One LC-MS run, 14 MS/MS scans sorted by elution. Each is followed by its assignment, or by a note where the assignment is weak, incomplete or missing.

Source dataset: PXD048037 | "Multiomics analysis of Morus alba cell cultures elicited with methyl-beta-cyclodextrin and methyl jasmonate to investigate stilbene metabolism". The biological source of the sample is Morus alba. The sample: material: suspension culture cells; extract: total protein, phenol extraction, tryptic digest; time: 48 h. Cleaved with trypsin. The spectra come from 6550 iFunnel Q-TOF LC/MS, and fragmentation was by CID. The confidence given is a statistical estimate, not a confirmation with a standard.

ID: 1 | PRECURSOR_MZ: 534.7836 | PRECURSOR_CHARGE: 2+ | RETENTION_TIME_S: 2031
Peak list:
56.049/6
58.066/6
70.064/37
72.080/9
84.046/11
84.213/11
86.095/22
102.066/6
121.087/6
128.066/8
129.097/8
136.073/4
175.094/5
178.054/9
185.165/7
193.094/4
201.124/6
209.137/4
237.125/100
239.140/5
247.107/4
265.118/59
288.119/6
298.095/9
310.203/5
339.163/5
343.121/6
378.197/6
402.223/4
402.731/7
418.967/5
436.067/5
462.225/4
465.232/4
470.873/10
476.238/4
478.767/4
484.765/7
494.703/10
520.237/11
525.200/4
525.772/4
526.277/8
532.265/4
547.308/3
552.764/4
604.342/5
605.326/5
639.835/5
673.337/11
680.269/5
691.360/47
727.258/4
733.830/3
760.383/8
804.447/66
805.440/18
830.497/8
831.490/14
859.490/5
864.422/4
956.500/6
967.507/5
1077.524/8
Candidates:
1) TYISGDALTK | 0.98
Elemental formula: C47H77N11O17
Matched intensity: 49%
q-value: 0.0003
Peak annotations: imm(L/I) (86.10), imm(Y) (136.07), int IS (201.12), a2 (237.13), b2-H2O (247.11), b2 (265.12), b3 (378.20), y8^2+ (402.73), b4 (465.23), precursor-H2O^2+ (525.77), precursor-NH3^2+ (526.28), y5 (547.31), y7 (691.36), y8 (804.45), y9 (967.51)

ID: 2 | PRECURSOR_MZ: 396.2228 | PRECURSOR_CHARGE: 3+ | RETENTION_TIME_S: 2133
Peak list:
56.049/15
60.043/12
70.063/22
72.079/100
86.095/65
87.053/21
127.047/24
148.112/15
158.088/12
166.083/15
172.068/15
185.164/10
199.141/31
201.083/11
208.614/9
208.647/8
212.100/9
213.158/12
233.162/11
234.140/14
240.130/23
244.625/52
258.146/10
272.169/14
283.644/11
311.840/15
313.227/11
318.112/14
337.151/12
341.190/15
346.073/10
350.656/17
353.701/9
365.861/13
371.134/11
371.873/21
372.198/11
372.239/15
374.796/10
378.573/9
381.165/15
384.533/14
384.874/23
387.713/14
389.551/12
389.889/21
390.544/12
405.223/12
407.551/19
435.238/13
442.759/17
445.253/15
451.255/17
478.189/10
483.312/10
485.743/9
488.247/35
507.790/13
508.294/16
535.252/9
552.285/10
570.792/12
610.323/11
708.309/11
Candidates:
1) VVLSVSNPDTR | 0.45
Peak annotations: imm(S) (60.04), imm(P) (70.06), imm(V) (72.08), imm(L/I) (86.10), b2 (199.14), y4^2+ (244.63), precursor-NH3^3+ (390.54), y9-H2O^2+ (485.74), y4 (488.25)

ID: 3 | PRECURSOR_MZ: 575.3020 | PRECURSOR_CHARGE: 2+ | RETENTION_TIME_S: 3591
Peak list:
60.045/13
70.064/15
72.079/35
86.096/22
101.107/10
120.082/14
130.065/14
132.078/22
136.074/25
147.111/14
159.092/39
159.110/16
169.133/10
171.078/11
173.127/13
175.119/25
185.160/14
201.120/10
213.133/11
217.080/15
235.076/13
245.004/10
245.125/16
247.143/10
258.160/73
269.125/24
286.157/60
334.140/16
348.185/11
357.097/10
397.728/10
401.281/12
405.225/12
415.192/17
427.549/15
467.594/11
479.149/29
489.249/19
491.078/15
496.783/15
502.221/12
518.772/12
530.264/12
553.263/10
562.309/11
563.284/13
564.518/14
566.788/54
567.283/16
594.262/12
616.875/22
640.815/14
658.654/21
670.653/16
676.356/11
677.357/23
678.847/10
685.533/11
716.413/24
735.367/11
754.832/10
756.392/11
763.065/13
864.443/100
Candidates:
1) WVTSPFDVAK | 0.80
Peak annotations: imm(S) (60.05), imm(P) (70.06), imm(V) (72.08), imm(K) (101.11), imm(F) (120.08), y1 (147.11), imm(W) (159.09), y2-NH3 (201.12), a2 (258.16), b2 (286.16), int PFDVA (530.26), precursor-NH3^2+ (566.79), y6 (676.36), y8 (864.44)

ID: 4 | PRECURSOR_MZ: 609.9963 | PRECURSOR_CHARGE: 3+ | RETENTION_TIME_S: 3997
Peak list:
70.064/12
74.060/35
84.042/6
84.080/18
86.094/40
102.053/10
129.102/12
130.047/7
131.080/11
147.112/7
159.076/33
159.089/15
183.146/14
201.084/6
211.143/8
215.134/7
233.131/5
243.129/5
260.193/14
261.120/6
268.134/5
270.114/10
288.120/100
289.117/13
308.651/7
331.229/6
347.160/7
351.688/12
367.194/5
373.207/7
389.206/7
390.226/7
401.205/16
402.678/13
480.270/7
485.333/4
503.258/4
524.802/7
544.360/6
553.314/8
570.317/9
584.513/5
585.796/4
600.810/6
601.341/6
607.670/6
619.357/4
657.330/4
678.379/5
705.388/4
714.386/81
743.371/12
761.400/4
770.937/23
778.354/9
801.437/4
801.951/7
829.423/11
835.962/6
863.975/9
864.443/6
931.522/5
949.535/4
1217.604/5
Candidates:
1) TGEIPIPYKPDIDIEK | 0.90
Elemental formula: C84H134N18O27
Matched intensity: 58%
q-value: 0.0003
Peak annotations: imm(P) (70.06), y1^2+ (74.06), imm(K-NH3) (84.08), imm(L/I) (86.09), y1-H2O (129.10), a2 (131.08), y1 (147.11), b2 (159.08), int IP (211.14), int PY (261.12), b3 (288.12), a4 (373.21), b4 (401.21), y10-NH3^2+ (600.81), y12-H2O^2+ (705.39), y12^2+ (714.39), y13^2+ (770.94), y7 (829.42), y15^2+ (863.98)

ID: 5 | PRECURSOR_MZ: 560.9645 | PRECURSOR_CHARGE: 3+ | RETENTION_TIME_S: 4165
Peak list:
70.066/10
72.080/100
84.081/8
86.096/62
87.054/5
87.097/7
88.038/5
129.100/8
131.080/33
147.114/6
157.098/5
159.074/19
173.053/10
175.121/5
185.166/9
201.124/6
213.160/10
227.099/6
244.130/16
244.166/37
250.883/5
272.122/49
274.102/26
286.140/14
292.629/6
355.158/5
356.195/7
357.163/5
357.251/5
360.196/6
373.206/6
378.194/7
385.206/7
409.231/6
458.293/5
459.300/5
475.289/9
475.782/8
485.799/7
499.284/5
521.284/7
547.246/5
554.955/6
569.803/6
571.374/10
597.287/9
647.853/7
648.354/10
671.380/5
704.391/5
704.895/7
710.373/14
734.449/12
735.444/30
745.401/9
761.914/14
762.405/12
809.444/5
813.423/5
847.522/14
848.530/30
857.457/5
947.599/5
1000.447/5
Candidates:
1) SADLGVESIVIGMPHR | 0.99
Elemental formula: C72H121N21O23S
Matched intensity: 50%
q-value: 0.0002
Peak annotations: imm(P) (70.07), imm(V) (72.08), imm(L/I) (86.10), imm(D) (88.04), int GV-CO (129.10), a2 (131.08), int GV (157.10), b2 (159.07), y1 (175.12), int IV-CO (185.17), int SI (201.12), int IV (213.16), b3 (274.10), int DLG (286.14), y3 (409.23), precursor-H2O^3+ (554.96), y10^2+ (569.80), y5 (597.29), y12^2+ (647.85), y12^2+ M+1 (648.35), y13^2+ (704.39), y13^2+ M+1 (704.90), y6 (710.37), y14^2+ (761.91), y7 (809.44)
Another precursor seems to contribute: DGVLYITIPK (2+), giving b2 (173.05), y2 (244.17), b3 (272.12), y3 (357.25), b4 (385.21), y4 (458.29), y6 (734.45), b7 (762.41), y7 (847.52)

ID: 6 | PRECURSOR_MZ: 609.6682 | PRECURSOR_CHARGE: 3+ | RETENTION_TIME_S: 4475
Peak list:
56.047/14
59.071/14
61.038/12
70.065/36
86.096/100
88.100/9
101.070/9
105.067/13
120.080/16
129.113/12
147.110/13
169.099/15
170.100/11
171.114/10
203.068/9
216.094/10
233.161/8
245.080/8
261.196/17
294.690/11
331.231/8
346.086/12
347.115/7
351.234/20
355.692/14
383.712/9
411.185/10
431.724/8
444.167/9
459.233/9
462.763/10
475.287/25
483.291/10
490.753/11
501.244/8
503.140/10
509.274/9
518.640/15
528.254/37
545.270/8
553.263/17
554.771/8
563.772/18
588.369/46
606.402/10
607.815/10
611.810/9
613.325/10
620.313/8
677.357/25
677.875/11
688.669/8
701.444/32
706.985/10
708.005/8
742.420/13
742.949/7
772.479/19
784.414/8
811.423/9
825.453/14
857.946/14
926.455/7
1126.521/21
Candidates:
1) DDLRLPTDEALLSQIK | 0.99
Elemental formula: C79H135N21O28
Matched intensity: 51%
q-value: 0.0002
Peak annotations: imm(P) (70.07), imm(L/I) (86.10), imm(Q) (101.07), imm(R) (129.11), a2 (203.07), y5^2+ (294.69), y6^2+ (351.23), b6^2+ (355.69), y4 (475.29), b9^2+ (528.25), b10-H2O^2+ (554.77), b10^2+ (563.77), y5 (588.37), b11-NH3^2+ (611.81), b5 (613.33), b11^2+ (620.31), y6 (701.44), y13^2+ (742.42), y7 (772.48), b14^2+ (784.41), b7 (811.42), b8 (926.46), b10 (1126.52)

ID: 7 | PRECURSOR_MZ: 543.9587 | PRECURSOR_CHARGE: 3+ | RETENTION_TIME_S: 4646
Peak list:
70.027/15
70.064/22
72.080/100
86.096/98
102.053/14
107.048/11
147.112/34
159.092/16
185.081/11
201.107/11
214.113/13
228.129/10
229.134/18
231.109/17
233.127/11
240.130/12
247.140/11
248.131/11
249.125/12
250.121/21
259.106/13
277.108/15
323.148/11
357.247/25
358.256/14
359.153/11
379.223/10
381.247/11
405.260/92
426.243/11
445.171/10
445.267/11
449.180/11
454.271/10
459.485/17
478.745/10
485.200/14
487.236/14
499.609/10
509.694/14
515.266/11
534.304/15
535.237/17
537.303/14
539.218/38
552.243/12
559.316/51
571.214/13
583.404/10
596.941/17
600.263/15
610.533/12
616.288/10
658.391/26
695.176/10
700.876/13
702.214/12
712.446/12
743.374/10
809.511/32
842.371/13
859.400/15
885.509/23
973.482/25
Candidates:
1) ASAETWVNLVNGLQK | 0.99
Elemental formula: C72H116N20O23
Matched intensity: 29%
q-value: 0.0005
Peak annotations: imm(V) (72.08), imm(L/I) (86.10), imm(E) (102.05), y1 (147.11), imm(W) (159.09), b4 (359.15), y5 (559.32), y12^2+ (700.88), y8 (885.51)

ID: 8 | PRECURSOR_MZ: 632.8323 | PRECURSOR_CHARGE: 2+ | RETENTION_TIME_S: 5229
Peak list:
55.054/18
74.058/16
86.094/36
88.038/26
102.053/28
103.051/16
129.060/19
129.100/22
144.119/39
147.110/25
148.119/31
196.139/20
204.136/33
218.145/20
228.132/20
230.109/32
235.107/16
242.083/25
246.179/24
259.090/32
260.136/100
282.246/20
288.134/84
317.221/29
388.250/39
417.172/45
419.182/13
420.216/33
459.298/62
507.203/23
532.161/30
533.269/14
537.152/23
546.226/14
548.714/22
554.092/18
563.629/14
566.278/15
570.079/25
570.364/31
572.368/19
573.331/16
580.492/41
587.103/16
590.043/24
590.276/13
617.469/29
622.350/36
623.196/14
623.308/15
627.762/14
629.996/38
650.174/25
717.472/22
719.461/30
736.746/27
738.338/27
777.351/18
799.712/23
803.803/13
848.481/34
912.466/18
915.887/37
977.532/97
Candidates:
1) TWEEFIAALGK | 0.99
Elemental formula: C60H89N13O17
Matched intensity: 34%
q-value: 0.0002
Peak annotations: imm(L/I) (86.09), y1 (147.11), y2 (204.14), a2 (260.14), b2 (288.13), y3 (317.22), y4 (388.25), b3 (417.17), y5 (459.30), b4 (546.23), y6 (572.37), y8 (848.48), y9 (977.53)

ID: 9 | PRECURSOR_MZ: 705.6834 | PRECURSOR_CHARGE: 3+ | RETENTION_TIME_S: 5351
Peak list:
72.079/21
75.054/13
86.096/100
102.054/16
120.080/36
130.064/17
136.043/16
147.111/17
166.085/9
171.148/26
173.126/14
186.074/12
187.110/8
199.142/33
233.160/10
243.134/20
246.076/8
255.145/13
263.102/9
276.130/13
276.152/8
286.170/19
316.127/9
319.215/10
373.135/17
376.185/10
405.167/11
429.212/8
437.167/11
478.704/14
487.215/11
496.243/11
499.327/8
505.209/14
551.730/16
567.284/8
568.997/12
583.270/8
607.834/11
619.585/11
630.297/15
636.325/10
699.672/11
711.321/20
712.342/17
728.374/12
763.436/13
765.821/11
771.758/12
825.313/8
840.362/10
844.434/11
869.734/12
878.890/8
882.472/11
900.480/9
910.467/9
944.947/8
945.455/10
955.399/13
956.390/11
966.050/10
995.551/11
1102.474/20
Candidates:
1) VVSLVSWELFDEQSDAYK | 0.99
Elemental formula: C97H143N21O32
Matched intensity: 55%
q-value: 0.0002
Peak annotations: imm(V) (72.08), imm(L/I) (86.10), imm(E) (102.05), imm(F) (120.08), y1 (147.11), a2 (171.15), b2 (199.14), int EL (243.13), int FD (263.10), b3 (286.17), int WE (316.13), int DEQ (373.14), int LFD (376.19), int WEL (429.21), int SDAY (437.17), y4 (496.24), y9^2+ (551.73), y5 (583.27), precursor-H2O^3+ (699.67), y6 (711.32), y12^2+ (765.82), y7 (840.36), b8-H2O (882.47), b8 (900.48), y8 (955.40), b9-H2O (995.55), y9 (1102.47)

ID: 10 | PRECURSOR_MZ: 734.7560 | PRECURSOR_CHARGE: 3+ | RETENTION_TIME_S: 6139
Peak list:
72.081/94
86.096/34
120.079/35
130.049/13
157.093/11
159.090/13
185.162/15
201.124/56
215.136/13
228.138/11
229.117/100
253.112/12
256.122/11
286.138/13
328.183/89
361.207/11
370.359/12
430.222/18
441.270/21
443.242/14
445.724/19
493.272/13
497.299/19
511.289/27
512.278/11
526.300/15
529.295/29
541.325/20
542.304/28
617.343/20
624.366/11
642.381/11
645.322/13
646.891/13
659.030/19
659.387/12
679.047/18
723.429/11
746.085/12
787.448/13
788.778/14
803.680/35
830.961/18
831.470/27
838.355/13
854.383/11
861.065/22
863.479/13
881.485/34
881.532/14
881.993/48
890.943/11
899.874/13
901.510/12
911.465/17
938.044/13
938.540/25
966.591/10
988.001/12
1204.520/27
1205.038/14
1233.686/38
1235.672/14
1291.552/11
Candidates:
1) DLVLTSGALVPLLAQLNEHAK | 0.90
Elemental formula: C99H168N26O30
Matched intensity: 49%
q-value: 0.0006
Peak annotations: imm(V) (72.08), imm(L/I) (86.10), a2 (201.12), b2 (229.12), b3 (328.18), b4 (441.27), y9^2+ (512.28), b5 (542.30), y11^2+ (617.34), y13^2+ (723.43), y15^2+ (787.45), y16^2+ (830.96), y16^2+ M+1 (831.47), y17^2+ (881.49), y17^2+ M+1 (881.99), y18^2+ (938.04), y18^2+ M+1 (938.54), y11 (1233.69)

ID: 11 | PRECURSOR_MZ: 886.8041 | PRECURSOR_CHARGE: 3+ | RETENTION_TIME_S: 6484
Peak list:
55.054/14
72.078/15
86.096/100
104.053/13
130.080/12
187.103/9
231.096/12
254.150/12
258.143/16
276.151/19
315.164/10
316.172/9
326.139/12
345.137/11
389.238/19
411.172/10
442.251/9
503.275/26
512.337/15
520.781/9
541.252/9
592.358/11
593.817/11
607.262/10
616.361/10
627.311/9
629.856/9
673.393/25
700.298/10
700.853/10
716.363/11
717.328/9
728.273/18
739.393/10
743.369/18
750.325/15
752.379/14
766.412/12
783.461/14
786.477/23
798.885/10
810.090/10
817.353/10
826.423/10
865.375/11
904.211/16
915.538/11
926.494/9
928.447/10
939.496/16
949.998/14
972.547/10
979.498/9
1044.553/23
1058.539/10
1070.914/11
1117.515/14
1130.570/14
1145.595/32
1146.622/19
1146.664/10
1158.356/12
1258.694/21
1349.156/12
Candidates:
1) AIMQDLATLTGGEVITEELGLNIEK | 0.99
Elemental formula: C115H196N28O41S
Matched intensity: 49%
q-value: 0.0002
Peak annotations: imm(V) (72.08), imm(L/I) (86.10), imm(M) (104.05), int TE (231.10), y2-H2O (258.14), y2 (276.15), b3 (316.17), int TGGE (345.14), y3 (389.24), y4 (503.28), b5-H2O (541.25), y5 (616.36), y11^2+ (629.86), y6 (673.39), b7 (743.37), y7 (786.48), b8-H2O (826.42), b9-H2O (939.50), y18-NH3^2+ (950.00), y9 (1044.55), b10 (1058.54), y10 (1145.60), y11 (1258.69)

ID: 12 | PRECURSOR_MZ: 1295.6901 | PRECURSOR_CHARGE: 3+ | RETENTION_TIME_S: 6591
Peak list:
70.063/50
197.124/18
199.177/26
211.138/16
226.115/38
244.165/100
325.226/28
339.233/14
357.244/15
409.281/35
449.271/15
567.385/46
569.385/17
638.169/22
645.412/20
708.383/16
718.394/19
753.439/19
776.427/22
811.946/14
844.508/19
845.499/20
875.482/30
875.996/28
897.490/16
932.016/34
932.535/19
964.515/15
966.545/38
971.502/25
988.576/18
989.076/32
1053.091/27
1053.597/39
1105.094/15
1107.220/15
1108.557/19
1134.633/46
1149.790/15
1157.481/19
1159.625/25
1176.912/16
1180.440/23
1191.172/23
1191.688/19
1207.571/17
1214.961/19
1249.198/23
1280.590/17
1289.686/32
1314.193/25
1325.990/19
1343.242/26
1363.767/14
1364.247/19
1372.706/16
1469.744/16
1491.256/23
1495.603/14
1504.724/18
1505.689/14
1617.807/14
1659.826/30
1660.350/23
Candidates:
1) VPVLVHHDKPLAESQVILEYIDETWENYPILPK | 0.90
Elemental formula: C182H278N42O52
Matched intensity: 45%
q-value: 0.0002
Peak annotations: imm(P) (70.06), y2 (244.17), y3 (357.24), b4 (409.28), y5 (567.39), b6 (645.41), b13^2+ (718.39), y7 (844.51), b16^2+ (875.48), b8 (897.49), b17^2+ (932.02), b18^2+ (988.58), b18^2+ M+1 (989.08), b19^2+ (1053.09), b19^2+ M+1 (1053.60), b20^2+ (1134.63), y9 (1159.63), b21^2+ (1191.17), precursor-H2O^3+ (1289.69), y12 (1504.72), y13 (1617.81), b28^2+ (1659.83)

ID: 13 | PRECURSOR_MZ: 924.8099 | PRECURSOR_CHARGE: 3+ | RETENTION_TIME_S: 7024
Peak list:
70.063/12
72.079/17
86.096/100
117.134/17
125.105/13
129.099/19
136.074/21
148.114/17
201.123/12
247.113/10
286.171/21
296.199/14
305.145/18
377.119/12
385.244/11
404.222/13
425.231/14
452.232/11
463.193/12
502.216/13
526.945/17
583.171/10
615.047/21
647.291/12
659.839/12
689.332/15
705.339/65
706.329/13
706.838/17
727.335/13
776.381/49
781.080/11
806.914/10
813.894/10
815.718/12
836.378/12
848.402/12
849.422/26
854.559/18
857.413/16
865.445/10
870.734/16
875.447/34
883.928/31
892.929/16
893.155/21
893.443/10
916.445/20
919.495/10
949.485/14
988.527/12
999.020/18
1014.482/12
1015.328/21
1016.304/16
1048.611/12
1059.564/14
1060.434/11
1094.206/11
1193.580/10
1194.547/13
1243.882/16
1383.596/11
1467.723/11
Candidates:
1) LSLAQTMYHFISGYTALVAGTEDGVK | 0.90
Elemental formula: C125H194N30O39S
Matched intensity: 44%
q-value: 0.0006
Peak annotations: imm(V) (72.08), imm(L/I) (86.10), imm(Y) (136.07), b2 (201.12), y3-NH3 (286.17), b3-H2O (296.20), b4 (385.24), y7 (705.34), y8 (776.38), b15-H2O^2+ (848.40), b15^2+ (857.41), y9 (875.45), b16-H2O^2+ (883.93), b16^2+ (892.93), b17^2+ (949.49), y10 (988.53), b18^2+ (999.02), y11 (1059.56), y15 (1467.72)

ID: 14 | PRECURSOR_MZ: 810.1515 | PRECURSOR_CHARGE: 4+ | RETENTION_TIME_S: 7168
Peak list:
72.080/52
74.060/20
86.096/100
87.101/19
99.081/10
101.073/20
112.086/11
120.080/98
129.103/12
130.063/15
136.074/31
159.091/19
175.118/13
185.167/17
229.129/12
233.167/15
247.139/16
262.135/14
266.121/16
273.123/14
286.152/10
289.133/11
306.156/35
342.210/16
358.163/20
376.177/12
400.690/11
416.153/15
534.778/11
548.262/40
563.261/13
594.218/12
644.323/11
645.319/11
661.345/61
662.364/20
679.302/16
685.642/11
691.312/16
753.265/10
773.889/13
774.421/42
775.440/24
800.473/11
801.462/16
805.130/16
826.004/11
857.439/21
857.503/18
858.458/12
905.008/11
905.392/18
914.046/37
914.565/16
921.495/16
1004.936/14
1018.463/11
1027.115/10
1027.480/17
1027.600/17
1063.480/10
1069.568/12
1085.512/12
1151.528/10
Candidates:
1) LKDTWNVWSEYGNMSSATVFFILNQMR | 0.90
Elemental formula: C147H217N37O42S2
Matched intensity: 51%
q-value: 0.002
Peak annotations: imm(V) (72.08), imm(T) (74.06), imm(L/I) (86.10), imm(L/I) M+1 (87.10), imm(R-NH3) (112.09), imm(F) (120.08), imm(Y) (136.07), imm(W) (159.09), y1 (175.12), y4-NH3^2+ (266.12), int VW (286.15), y2-NH3 (289.13), y2 (306.16), y8^2+ (534.78), y4 (548.26), y5-NH3 (644.32), y5 (661.35), y6 (774.42), b7 (857.44), y7 (921.50), b19^2+ (1085.51)